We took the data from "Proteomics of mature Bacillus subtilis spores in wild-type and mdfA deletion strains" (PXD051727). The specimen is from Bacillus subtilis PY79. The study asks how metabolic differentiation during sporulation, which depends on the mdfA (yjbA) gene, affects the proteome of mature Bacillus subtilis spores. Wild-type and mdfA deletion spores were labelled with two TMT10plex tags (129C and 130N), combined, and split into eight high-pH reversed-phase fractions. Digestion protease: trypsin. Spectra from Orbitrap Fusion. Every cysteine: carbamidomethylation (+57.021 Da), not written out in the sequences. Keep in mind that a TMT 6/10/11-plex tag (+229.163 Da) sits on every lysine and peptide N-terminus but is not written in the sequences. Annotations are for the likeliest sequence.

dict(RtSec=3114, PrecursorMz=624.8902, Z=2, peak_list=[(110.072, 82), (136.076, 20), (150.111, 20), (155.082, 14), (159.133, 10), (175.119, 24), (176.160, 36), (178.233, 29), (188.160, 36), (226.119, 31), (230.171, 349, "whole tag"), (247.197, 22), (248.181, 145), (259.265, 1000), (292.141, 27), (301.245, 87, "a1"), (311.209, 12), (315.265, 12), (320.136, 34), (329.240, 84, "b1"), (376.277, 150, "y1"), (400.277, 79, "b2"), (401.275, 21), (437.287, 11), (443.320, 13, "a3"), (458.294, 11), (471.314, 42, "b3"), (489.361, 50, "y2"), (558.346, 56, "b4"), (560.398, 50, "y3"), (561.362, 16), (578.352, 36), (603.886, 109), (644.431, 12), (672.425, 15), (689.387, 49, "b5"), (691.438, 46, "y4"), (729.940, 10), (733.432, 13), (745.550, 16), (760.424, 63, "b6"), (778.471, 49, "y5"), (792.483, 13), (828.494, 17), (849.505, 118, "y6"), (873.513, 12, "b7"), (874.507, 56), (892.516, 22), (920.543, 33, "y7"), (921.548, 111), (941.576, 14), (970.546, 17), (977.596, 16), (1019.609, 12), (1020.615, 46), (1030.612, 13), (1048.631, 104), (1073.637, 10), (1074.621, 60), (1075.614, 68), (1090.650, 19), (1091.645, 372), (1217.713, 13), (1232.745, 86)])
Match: VAASMALK
Reliability: almost certain, 99%
Elemental formula: C50[13C]8H103N11[15N]2O14S | Mass error: -1.5 ppm | Intensity explained: 32%